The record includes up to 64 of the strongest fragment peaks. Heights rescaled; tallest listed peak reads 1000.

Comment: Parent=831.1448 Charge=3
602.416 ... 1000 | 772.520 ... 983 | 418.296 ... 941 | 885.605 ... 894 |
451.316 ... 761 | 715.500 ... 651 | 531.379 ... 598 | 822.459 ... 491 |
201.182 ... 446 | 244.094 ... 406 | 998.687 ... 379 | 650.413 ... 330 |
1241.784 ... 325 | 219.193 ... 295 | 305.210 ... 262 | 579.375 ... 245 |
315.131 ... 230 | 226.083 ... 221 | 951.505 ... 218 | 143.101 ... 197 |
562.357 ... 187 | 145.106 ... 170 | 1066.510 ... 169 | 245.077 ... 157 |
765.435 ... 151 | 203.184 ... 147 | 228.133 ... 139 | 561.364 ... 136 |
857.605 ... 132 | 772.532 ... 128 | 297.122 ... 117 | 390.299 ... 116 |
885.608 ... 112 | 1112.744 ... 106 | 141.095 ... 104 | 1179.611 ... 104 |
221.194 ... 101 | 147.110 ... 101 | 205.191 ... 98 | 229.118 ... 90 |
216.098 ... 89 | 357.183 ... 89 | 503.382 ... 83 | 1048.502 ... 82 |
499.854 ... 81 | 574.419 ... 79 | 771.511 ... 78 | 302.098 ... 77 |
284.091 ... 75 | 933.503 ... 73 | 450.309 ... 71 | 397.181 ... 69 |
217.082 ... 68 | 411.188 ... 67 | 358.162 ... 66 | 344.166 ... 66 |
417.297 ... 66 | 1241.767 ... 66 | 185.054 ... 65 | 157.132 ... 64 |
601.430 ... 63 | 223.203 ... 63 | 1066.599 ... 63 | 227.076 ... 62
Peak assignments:
- y1, 451.316
- y2, 579.375
- y3, 650.413
- y4, 765.435
- y5, 822.459
- y6, 951.505
- y8, 1179.611
- b1, 418.296
- b2, 531.379
- b3, 602.416
- b4, 715.500
- b5, 772.520
- b6, 885.608
- b7, 998.687
- b9, 1241.784
- y2-H2O, 561.364
- a1, 390.299
- a2, 503.382
- a3, 574.419
- a6, 857.605
- int. NE-CO, 216.098
- int. DE-CO, 217.082
- int. NE-H2O, 226.083
- int. IN, 228.133
- int. LD, 229.118
- int. NE, 244.094
- int. DE, 245.077
- int. DEG, 302.098
- int. NEA, 315.131
- int. LDE, 358.162
- intact tag, 305.210
Top hit: (itraq8)-ILAIGLINEALDEGDAQK(itraq8)
Assignment confidence: 99%
Modifications: an iTRAQ 8-plex tag on the N-terminus and an iTRAQ 8-plex tag on K18 | Molecular formula: C96[13C]14H187N27[15N]2O35 | Calculated monoisotopic mass: 2490.4155 Da | Protein match: Ras GTPase-activating-like protein IQGAP1 (IQGAP1, P46940) | Position in protein: 539-556 | Taxon: Homo sapiens

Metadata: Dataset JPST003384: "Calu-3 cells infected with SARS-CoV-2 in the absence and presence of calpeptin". The sample material stems from Homo sapiens. Experimental condition: strain: Calu-3; material: cells. Digest: trypsin. Note that the instrument was TripleTOF 5600.